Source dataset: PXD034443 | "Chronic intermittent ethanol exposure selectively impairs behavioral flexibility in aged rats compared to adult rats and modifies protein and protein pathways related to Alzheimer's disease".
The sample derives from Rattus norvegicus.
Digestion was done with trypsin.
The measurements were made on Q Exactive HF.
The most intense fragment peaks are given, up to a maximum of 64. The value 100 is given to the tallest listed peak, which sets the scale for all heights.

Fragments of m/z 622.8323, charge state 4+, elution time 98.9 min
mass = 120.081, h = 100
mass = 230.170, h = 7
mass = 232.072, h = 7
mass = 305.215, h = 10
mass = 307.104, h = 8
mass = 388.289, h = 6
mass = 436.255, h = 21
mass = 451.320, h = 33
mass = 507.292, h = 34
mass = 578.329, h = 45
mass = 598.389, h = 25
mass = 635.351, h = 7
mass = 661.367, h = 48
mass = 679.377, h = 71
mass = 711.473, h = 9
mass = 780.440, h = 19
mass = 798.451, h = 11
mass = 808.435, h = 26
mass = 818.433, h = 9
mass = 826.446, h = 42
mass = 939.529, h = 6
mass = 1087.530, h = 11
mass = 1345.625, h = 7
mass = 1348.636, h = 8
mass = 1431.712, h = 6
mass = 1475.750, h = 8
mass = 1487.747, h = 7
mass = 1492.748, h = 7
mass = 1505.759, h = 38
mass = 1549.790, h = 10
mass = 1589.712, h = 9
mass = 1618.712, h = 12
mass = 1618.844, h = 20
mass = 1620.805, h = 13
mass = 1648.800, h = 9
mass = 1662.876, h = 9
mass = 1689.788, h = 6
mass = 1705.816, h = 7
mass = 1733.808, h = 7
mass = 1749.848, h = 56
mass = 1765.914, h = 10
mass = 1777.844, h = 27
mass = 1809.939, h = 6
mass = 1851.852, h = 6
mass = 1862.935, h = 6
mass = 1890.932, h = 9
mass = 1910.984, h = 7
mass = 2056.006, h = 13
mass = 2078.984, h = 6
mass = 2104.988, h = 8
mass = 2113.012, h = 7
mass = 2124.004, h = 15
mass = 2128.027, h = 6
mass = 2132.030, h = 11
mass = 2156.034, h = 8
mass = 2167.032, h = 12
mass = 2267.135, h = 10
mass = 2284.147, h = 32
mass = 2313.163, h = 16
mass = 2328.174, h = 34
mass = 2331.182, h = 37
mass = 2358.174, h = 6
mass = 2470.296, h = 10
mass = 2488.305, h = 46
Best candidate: (+304.21)-MAATFIGNSTAIQELFK(+304.21) with a calcium ion in place of two protons (+37.947 Da); the site is not settled
Certainty: strong
Protein match: Tubulin beta chain (Tubb4a, A6KQR9) | Residues: 363-379
Assigned peaks: {"imm F": 120.081, "cleaved tag": 305.215, "b1": 436.255, "y1": 451.320, "b2": 507.292, "b3": 578.329, "y2": 598.389, "b4-H2O": 661.367, "b4": 679.377, "y3": 711.473, "a5": 798.451, "b5-H2O": 808.435, "b5": 826.446, "b6": 939.529, "y10-NH3": 1475.750, "y11": 1549.790, "y12": 1662.876, "a14": 1749.848, "b14": 1777.844, "y13": 1809.939, "a15": 1862.935, "b15": 1890.932, "y14": 1910.984, "prec": 2488.305}